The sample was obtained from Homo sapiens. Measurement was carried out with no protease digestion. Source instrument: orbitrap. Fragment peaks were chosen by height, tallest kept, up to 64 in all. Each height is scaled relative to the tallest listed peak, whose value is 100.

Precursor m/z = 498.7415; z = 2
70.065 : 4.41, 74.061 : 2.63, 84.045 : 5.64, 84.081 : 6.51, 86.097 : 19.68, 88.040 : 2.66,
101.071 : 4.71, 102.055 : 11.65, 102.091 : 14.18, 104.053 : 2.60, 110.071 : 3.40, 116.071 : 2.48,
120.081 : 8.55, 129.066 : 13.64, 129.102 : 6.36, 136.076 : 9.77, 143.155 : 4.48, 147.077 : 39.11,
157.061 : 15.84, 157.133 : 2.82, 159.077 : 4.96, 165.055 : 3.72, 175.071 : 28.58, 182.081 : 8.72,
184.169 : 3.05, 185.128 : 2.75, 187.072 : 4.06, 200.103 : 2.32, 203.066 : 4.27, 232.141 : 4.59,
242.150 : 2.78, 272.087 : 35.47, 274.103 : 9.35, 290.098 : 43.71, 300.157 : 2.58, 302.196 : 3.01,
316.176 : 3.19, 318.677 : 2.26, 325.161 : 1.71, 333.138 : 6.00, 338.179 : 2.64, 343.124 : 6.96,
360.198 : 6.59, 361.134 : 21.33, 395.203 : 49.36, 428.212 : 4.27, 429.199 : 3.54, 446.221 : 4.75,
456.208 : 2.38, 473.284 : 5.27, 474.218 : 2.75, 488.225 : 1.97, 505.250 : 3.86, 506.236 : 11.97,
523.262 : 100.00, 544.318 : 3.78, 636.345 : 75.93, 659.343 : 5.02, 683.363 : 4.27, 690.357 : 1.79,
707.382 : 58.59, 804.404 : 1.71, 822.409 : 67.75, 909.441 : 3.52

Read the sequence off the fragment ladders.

Precursor m/z 498.7415, charge 2+, neutral mass 995.468 Da.

y-ion series, C-terminus onward, starting at 19.018 (water plus a proton):
y1 182.081: +163.063 = Y
y2 338.179: +156.098 = R
y3 395.203: +57.024 = G
y4 523.262: +128.059 = Q
y5 636.345: +113.083 = L/I
y6 707.382: +71.037 = A
y7 822.409: +115.027 = D
y8 909.441: +87.032 = S
The whole peptide (MH+) lies 87.03 above the last y ion, matching S

b ladder (N-terminus first), start = proton (1.007):
b2 175.071: +174.064 = a gap consistent with A + C, or S + S
b3 290.098: +115.027 = D
b4 361.134: +71.036 = A
b5 474.218: +113.084 = L/I

Sequence matched: SSDALQGRY (theoretical mass 995.467 Da). Note that the steps do not separate L from I.

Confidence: 99%
Matched peaks:
523.262  y_4
636.345  y_5
822.409  y_7
707.382  y_6
395.203  y_3
290.098  b_3
147.077  a_2
272.087  b_3-H2O
175.071  b_2
361.134  b_4
86.097  imm(L/I)
157.061  b_2-H2O
506.236  y_4-NH3
136.076  imm(Y)
274.103  internal-SDA
182.081  y_1
343.124  b_4-H2O
333.138  a_4
84.045  imm(Q-NH3)
159.077  internal-DA-CO
446.221  y_8-H2O++
101.071  imm(Q)
428.212  internal-DALQ
203.066  internal-SD
187.072  internal-DA
505.250  y_4-H2O
909.441  y_8
157.133  internal-AL-CO
242.150  internal-LQ
185.128  internal-AL
474.218  b_5
88.040  imm(D)
338.179  y_2
300.157  internal-DAL
456.208  b_5-H2O
318.677  y_5++
690.357  y_6-NH3
804.404  y_7-H2O